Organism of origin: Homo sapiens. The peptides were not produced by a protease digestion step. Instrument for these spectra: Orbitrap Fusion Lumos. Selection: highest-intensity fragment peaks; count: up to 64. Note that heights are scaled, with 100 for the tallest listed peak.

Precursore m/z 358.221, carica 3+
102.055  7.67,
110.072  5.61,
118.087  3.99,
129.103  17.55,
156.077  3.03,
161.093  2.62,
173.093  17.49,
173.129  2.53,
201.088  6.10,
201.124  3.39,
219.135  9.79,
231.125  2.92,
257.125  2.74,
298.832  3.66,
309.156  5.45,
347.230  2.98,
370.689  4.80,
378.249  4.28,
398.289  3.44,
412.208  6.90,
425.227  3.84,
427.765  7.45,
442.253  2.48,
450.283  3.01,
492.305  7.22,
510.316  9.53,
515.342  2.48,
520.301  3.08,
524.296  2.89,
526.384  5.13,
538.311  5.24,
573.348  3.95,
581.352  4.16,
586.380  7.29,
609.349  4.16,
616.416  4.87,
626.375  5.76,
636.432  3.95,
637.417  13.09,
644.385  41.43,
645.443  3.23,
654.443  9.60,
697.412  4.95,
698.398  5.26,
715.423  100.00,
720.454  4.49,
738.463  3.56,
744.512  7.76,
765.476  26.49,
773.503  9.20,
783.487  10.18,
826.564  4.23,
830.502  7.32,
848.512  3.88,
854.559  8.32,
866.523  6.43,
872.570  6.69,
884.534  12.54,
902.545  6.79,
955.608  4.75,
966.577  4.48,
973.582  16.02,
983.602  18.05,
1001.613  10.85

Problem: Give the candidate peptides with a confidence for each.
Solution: AEQKRLKTV - confident, 99%

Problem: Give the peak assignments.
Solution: 118.087 = y1, 219.135 = y2, 347.230 = y3, 616.416 = y5, 744.512 = y6, 872.570 = y7, 1001.613 = y8, 201.088 = b2, 427.765 = b7^2, 201.124 = y2-H2O, 854.559 = y7-H2O, 983.602 = y8-H2O, 492.305 = y8-H2O^2, 173.093 = a2, 398.289 = KRL internal, 526.384 = KRLK internal, 102.055 = E immonium

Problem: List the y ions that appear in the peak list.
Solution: y1, y2, y3, y5, y6, y7 and y8.